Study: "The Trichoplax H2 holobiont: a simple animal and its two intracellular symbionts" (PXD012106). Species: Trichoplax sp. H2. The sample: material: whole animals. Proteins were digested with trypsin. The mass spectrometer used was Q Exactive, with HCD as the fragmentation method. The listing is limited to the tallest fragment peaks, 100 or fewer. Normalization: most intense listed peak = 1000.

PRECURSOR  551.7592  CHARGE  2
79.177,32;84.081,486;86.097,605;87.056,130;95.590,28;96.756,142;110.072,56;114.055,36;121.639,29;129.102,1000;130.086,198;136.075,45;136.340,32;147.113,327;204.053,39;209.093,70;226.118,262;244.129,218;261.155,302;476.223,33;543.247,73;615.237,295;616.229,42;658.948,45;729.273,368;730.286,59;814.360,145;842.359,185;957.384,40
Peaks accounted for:
  147.11 y1 +K
  261.16 y2 +N
  114.06 b1 +[Acetyl]-A
  615.24 b5
  729.27 b6 +N
  842.36 b7 +I
  129.10 y1-H2O
  130.09 y1-NH3
  244.13 y2-NH3
  543.25 precursor-NH3++
  84.08 immonium K-NH3
  86.10 immonium L/I
  87.06 immonium N
Sequence: [Acetyl]-ADRDDNINK
Assignment confidence: very strong
PTMs: acetylation on the N-terminus; Calculated mass: 1101.5051 Da; Precursor error: -1.1 ppm; Intensity explained: 79%; Bonds covered: 5 of 8; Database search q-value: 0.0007; Residues the ladder does not order: D2-D5